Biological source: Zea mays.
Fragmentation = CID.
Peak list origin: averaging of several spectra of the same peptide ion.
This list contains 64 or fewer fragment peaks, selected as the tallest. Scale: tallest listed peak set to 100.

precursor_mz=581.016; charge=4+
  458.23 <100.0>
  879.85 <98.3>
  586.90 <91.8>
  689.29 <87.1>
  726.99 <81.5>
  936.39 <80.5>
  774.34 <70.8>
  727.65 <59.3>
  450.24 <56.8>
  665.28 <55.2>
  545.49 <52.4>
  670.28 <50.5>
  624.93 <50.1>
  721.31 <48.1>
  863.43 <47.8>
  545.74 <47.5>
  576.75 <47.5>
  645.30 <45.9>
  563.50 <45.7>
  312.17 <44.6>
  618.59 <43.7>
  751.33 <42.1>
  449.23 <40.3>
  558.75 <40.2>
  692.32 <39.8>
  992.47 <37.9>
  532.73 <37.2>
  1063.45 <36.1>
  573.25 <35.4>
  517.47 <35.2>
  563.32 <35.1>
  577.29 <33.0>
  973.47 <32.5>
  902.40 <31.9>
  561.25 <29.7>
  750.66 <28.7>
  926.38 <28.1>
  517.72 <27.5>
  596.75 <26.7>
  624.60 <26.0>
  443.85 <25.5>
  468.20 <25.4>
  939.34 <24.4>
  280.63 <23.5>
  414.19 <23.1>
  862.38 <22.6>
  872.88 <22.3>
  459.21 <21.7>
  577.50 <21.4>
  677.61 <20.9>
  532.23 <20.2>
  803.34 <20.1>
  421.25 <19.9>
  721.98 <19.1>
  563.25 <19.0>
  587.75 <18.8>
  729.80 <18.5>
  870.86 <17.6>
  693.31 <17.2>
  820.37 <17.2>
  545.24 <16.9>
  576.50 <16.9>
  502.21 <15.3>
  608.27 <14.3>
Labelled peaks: 312.17 = y2 +HR, 449.23 = y3 +H, 577.29 = y4 +Q, 692.32 = y5 +D, 820.37 = y6 +Q, 468.20 = y7²⁺ +D, 1063.45 = y8 +Q, 532.23 = y8²⁺, 596.75 = y9²⁺ +E, 665.28 = y10²⁺ +H, 443.85 = y10³⁺, 729.80 = y11²⁺ +E, 879.85 = y15²⁺, 586.90 = y15³⁺, 936.39 = y16²⁺ +L, 624.60 = y16³⁺, 670.28 = y17³⁺ +H, 689.29 = y18³⁺ +G, 726.99 = y19³⁺ +L, 545.49 = y19⁴⁺, 750.66 = y20³⁺ +A, 563.25 = y20⁴⁺, 450.24 = b5, 563.32 = b6 +L, 863.43 = b10, 992.47 = b11 +E, 751.33 = b15²⁺, 872.88 = b17²⁺ +QD, 624.93 = b18³⁺ +Q, 280.63 = y4-NH3²⁺, 803.34 = y6-NH3, 587.75 = y9-H2O²⁺, 870.86 = y15-H2O²⁺, 576.50 = precursor-H2O⁴⁺, 576.75 = precursor-NH3⁴⁺, 774.34 = precursor³⁺, 421.25 = internal LGHL, 545.74 = y19⁴⁺ iso1, 563.50 = y20⁴⁺ iso1
Ranking: {"AALGHLGGGEEHEQDQDQHHR": "99%"}
Mods: none | Molecular formula: C94H141N35O35 | Monoisotopic mass: 2320.0329 Da | Explained intensity: 67% | Cleavages seen: 16 of 20